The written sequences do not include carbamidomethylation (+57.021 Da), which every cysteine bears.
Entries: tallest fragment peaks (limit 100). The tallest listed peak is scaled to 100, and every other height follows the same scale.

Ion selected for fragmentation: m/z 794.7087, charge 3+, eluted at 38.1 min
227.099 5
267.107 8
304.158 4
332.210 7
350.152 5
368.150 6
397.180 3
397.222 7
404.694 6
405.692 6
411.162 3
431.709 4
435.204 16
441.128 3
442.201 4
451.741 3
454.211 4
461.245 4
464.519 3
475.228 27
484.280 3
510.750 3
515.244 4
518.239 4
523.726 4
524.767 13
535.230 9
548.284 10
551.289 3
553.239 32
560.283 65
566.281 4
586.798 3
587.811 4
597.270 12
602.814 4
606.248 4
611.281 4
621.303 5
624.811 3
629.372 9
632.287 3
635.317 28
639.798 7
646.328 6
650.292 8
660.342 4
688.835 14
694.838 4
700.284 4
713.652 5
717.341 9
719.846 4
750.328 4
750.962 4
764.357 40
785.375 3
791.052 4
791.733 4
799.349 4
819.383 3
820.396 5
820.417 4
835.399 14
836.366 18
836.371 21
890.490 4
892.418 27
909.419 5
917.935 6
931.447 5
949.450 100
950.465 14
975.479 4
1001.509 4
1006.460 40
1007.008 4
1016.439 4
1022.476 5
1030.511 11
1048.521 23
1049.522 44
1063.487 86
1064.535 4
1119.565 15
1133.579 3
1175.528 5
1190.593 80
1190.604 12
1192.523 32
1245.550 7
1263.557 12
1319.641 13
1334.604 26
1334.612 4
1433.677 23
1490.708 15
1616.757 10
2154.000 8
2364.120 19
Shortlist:
* EHTGQPWLVAAEGGGGAESLMER	confident, 99%
Mods: none
Monoisotopic mass: 2381.1070 Da
Precursor mass error: -1.1 ppm
Explained intensity: 75%
Backbone bonds with an ion: 19 of 22
Protein: DNA polymerase III subunit gamma/tau (dnaX, A0A0H3C6E2)
Residues: 535-557
Protein's organism: Caulobacter vibrioides
Order not fixed by the main ion series: E1-H2, G4-Q5, E22-R23
Assignments:
b2	267.107
y2	304.158
b3-H2O	350.152
b3	368.150
int(PWL)	397.222
y3	435.204
b8++	475.228
y11-NH3++	523.726
b9++	524.767
b5-H2O	535.230
y4	548.284
b5	553.239
b10++	560.283
b11-H2O++	586.798
y13++	632.287
y5	635.317
b6	650.292
b13++	688.835
b14++	717.341
y6	764.357
y7	835.399
b7	836.371
y8	892.418
b19-NH3++	909.419
b19++	917.935
b8-H2O	931.447
b8	949.450
y10	1006.460
b9-H2O	1030.511
b9	1048.521
y21-H2O++	1049.522
y11	1063.487
b10	1119.565
b11	1190.593
y12	1192.523
y13-H2O	1245.550
y13	1263.557
b12	1319.641
y14	1334.604
b14	1433.677
b15	1490.708

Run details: Derived from Caulobacter vibrioides NA1000. The proteins were cleaved with trypsin. MS instrument: timsTOF Pro.